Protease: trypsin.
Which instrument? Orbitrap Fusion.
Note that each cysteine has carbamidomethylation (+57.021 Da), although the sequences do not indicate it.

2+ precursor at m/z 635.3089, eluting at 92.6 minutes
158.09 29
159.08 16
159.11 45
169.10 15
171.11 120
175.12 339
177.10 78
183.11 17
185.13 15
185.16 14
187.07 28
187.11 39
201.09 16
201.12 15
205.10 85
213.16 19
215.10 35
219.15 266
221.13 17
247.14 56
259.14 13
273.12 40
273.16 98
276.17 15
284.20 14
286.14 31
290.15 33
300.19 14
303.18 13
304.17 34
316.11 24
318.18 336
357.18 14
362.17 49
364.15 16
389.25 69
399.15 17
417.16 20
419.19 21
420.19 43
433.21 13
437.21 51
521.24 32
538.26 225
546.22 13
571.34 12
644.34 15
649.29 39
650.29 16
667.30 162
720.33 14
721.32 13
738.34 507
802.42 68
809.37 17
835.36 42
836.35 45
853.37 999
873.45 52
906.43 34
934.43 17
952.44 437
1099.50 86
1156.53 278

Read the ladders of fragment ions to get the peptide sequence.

The 2+ precursor ion, m/z 635.3089, has neutral mass 1268.603 Da.

Take water plus a proton (19.018) as the start and read the y series from the C-terminus:
y1 175.12: +156.10 = R
y2 290.15: +115.03 = D
y3 437.21: +147.06 = F
y4 538.26: +101.05 = T
y5 667.30: +129.04 = E
y6 738.34: +71.04 = A
y7 853.37: +115.03 = D
y8 952.44: +99.07 = V
y9 1099.50: +147.06 = F
y10 1156.53: +57.03 = G
How far from the last y ion to MH+? 113.08 = L/I

b ladder, starting at 1.007 for a proton, read from the N-terminus:
b2 171.11: +170.10 = tentatively A + V, or G + L/I, order unknown
b3 318.18: +147.07 = F

Sequence matched: LGFVDAETFDR (theoretical mass 1268.604 Da). The masses do not tell L from I, so that choice is not read from the ladders.

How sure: secure
Peak labels: 158.09 -> y(1)-NH3 | 159.08 -> int. DA-CO | 171.11 -> b(2) | 175.12 -> y(1) | 177.10 -> int. GF-CO | 187.07 -> int. DA | 187.11 -> int. VD-CO | 201.09 -> int. AE | 205.10 -> int. GF | 215.10 -> int. VD | 219.15 -> int. FV-CO | 247.14 -> int. FV | 273.12 -> y(2)-NH3 | 286.14 -> int. VDA | 290.15 -> y(2) | 304.17 -> int. GFV | 316.11 -> int. DAE | 318.18 -> b(3) | 362.17 -> int. FVD | 364.15 -> int. TFD | 417.16 -> int. DAET | 419.19 -> int. GFVD | 420.19 -> y(3)-NH3 | 433.21 -> int. FVDA | 437.21 -> y(3) | 521.24 -> y(4)-NH3 | 538.26 -> y(4) | 649.29 -> y(5)-H2O | 667.30 -> y(5) | 720.33 -> y(6)-H2O | 721.32 -> y(6)-NH3 | 738.34 -> y(6) | 835.36 -> y(7)-H2O | 836.35 -> y(7)-NH3 | 853.37 -> y(7) | 934.43 -> y(8)-H2O | 952.44 -> y(8) | 1099.50 -> y(9) | 1156.53 -> y(10)